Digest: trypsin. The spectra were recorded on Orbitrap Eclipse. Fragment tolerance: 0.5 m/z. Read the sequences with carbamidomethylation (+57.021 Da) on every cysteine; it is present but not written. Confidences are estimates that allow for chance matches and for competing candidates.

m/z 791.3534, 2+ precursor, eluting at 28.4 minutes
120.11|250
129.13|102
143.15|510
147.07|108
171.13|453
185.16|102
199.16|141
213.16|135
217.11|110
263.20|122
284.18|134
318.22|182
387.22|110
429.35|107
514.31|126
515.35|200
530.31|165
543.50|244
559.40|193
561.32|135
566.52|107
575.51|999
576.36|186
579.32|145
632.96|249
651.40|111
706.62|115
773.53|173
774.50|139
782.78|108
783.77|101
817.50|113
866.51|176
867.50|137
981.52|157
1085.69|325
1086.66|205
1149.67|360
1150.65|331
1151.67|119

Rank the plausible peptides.
AVFDPADGSAHGM(ox)YK
Probability correct: 99%

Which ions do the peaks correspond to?
575.51 [y(11)++]; 143.15 [a(2)]; 171.13 [b(2)]; 1149.67 [y(11)]; 1150.65 [y(11) 13C]; 120.11 [immonium F]; 632.96 [y(12)++]; 318.22 [b(3)]; 866.51 [y(8)]; 773.53 [b(8)]; 530.31 [b(5)]; 981.52 [y(9)]; 514.31 [y(4)]; 706.62 [y(13)++]; 651.40 [y(5)]; 782.78 [precursor-H2O++]; 147.07 [y(1)]; 566.52 [y(11)-H2O++]; 129.13 [y(1)-H2O]

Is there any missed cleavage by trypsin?
No.